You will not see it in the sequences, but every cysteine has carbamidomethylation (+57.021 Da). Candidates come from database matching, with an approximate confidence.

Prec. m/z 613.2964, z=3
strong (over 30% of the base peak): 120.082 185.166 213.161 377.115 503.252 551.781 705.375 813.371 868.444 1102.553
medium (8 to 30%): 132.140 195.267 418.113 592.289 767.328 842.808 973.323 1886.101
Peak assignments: 120.082 = imm(F), 185.166 = a2, 213.161 = b2, 377.115 = int TCD, 503.252 = y8++, 551.781 = y9++, 592.289 = y5, 705.375 = y6, 813.371 = y13++, 868.444 = y7, 1102.553 = y9
Call: IVTCDFPHYLACVSR (very likely, 90%)
Modified residues: only the fixed ones
Chemical formula: C81H124N22O23S2
Calculated mass: 1836.8651 Da
Precursor error: +1.2 ppm
Explained intensity: 76%
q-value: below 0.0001

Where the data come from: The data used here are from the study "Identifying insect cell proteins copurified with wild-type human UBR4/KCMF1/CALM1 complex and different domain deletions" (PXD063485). Sample from Trichoplusia ni. The sample: strain: High Five cells; material: purified recombinant human UBR4/KCMF1/CALM1 complex with copurified insect proteins; extract: HisTrap affinity and size-exclusion purification. Proteolysis: trypsin. Fragment spectra were generated by HCD and measured on Orbitrap Exploris 480.